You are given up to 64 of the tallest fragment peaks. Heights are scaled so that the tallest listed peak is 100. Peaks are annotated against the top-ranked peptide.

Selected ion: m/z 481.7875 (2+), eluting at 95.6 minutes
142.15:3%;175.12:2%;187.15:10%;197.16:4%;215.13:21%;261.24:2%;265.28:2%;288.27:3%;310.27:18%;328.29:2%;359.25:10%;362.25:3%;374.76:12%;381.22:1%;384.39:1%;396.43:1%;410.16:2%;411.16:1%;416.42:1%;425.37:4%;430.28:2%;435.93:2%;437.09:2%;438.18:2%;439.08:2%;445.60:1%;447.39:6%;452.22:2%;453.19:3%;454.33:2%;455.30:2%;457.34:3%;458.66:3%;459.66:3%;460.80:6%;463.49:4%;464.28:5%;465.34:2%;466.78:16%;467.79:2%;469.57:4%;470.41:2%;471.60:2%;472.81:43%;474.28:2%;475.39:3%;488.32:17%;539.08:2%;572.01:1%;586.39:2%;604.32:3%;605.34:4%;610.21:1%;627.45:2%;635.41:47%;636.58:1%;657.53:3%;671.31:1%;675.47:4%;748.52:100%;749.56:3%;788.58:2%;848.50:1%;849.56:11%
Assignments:
- a2, 187.15
- b2-H2O, 197.16
- b2, 215.13
- y2, 288.27
- b3-H2O, 310.27
- y3, 359.25
- y6^2+, 374.76
- y7^2+, 425.37
- a4, 447.39
- b4-H2O, 457.34
- precursor-H2O^2+, 472.81
- b4, 475.39
- y4, 488.32
- b5-H2O, 586.39
- b5, 604.32
- y5, 635.41
- y5 isotope, 636.58
- b6-H2O, 657.53
- b6, 675.47
- y6, 748.52
- y6 isotope, 749.56
- y7, 849.56
Plausible peptides:
* ITLFEALR	99%
Theoretical neutral mass: 961.5597 Da | Bond coverage: 6 of 7 | From protein: ATP-dependent helicase/deoxyribonuclease subunit B (addB, A6QFH7) | Neutral mass: 961.560 Da | Order not fixed by the main ion series: L7-R8

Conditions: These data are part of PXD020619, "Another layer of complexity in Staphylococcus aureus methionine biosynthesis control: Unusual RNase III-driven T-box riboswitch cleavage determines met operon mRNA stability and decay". Origin (species): Staphylococcus aureus subsp. aureus str. Newman. Recorded for this sample: strain: Newman; material: cells; medium: chemically defined medium without methionine; treatment: methionine addition after methionine deprivation; dose: 10 mM methionine; time: 60 min after methionine addition; method: Orbitrap Elite, label-free. Protein cleavage by trypsin. The fragments were produced by CID. Expect fragment mass errors of up to 0.5 m/z.